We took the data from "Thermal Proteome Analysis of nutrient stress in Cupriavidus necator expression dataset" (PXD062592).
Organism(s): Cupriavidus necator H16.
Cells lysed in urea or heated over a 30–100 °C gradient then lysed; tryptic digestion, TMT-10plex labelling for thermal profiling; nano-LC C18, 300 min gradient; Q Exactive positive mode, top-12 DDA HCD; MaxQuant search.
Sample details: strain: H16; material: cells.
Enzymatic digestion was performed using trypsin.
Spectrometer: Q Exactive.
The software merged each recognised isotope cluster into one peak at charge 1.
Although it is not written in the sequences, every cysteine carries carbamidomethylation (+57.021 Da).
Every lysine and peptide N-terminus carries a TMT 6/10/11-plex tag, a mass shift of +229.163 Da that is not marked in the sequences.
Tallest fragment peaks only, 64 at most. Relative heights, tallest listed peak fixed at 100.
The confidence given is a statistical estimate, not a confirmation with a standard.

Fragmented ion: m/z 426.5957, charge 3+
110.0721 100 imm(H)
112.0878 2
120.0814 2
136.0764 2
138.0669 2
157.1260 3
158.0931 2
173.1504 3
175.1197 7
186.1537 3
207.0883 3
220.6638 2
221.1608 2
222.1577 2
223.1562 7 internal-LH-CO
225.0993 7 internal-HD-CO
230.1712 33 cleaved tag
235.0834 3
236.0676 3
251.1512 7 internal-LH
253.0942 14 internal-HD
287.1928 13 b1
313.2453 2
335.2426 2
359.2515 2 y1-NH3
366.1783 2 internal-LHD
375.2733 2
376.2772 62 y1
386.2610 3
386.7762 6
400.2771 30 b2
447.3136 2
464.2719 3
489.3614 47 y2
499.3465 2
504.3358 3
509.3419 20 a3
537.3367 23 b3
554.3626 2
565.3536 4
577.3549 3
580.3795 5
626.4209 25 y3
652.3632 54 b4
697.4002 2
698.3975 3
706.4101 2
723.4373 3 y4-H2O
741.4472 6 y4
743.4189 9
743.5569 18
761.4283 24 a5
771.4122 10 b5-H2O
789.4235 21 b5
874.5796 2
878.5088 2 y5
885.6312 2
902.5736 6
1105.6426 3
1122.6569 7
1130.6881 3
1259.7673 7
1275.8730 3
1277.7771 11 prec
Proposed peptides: {"GLHDHLK": "firm, 99%"}
Calculated monoisotopic mass: 1276.7658 Da; Precursor mass error: -0.4 ppm; Bond coverage: 6 of 6; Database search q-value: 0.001; Protein: ATP synthase subunit alpha (atpA, Q0K5M5); Stretches of unproven order: none